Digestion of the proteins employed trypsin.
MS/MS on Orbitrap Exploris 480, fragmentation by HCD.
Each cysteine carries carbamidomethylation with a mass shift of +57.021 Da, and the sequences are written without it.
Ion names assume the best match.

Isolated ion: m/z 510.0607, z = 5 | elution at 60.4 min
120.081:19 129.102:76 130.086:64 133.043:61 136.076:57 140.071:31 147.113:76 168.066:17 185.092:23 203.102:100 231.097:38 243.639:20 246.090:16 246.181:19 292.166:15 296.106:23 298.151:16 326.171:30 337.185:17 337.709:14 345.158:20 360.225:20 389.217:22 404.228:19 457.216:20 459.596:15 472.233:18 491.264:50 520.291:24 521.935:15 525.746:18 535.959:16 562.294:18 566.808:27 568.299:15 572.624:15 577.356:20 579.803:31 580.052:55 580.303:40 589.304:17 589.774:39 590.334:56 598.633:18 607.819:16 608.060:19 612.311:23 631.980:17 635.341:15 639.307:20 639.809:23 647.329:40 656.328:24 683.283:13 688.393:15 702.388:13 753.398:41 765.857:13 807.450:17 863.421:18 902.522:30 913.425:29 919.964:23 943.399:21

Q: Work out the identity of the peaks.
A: 203.102 -> a2, 129.102 -> y1-H2O, 147.113 -> y1, 130.086 -> y1-NH3, 133.043 -> imm C(cam), 136.076 -> imm Y, 590.334 -> y5, 491.264 -> y4, 753.398 -> y6, 589.774 -> y10^2, 231.097 -> b2, 326.171 -> int. PLD, 913.425 -> y7, 566.808 -> b10^2, 639.809 -> y11^2 13C, 345.158 -> int. VMN, 457.216 -> y7^2, 639.307 -> y11^2, 360.225 -> y3, 404.228 -> b7^2, 246.181 -> y2, 525.746 -> y8^2, 562.294 -> int. PLDHV, 598.633 -> b16^3, 472.233 -> y12^3, 807.450 -> b7, 246.090 -> int. MN, 298.151 -> b5^2, 635.341 -> b11^2

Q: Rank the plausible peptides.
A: TEAHRVLPLDHVAGHCYVMNVK - secure, 99%

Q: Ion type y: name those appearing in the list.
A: y1, y2, y3, y4, y5, y6, y7, y8, y10, y11 and y12.

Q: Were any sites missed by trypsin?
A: Yes: after R5 (1 in all).

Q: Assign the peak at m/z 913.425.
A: The identity of the m/z 913.425 peak is y7: the last 7 residues (CYVMNVK), charge 1+.